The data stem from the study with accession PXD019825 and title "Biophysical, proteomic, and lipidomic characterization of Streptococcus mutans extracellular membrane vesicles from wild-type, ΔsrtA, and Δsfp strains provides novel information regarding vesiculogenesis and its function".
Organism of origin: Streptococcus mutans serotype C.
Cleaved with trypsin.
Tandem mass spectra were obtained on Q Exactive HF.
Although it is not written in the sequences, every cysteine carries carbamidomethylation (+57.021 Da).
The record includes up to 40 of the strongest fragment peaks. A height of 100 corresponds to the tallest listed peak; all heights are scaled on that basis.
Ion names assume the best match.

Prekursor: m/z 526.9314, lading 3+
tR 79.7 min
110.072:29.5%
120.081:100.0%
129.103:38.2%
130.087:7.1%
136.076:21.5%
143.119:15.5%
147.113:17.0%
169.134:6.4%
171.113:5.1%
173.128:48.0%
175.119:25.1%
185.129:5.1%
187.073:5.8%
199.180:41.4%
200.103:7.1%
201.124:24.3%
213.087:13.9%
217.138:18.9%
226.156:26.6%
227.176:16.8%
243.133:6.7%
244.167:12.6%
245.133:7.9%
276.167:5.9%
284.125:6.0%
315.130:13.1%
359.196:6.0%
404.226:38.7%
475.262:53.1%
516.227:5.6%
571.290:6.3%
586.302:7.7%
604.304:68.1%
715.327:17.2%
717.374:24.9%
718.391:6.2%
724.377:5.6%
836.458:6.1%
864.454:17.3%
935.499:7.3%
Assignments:
* 175.119 = y1
* 276.167 = y2
* 404.226 = y4
* 475.262 = y5
* 604.304 = y6
* 359.196 = y7(2+)
* 864.454 = y8
* 935.499 = y9
* 201.124 = b2
* 516.227 = b5
* 715.327 = b7
* 586.302 = y6-H2O
* 173.128 = a2
* 187.073 = int DA
* 200.103 = int AQ
* 243.133 = int LE
* 315.130 = int DAQ
* 120.081 = F immonium
Peptide matches:
1. SLEDAQAFIEAGATR, near certain
PTMs: none
Chemical formula: C67H107N19O25
Theoretical neutral mass: 1577.7686 Da
Precursor mass error: +2.4 ppm
Protein: Deoxyribose-phosphate aldolase (deoC, Q8DU34)
Location: 187-201
Stretches of unproven order: S1-L2, E3-A5, G12-A13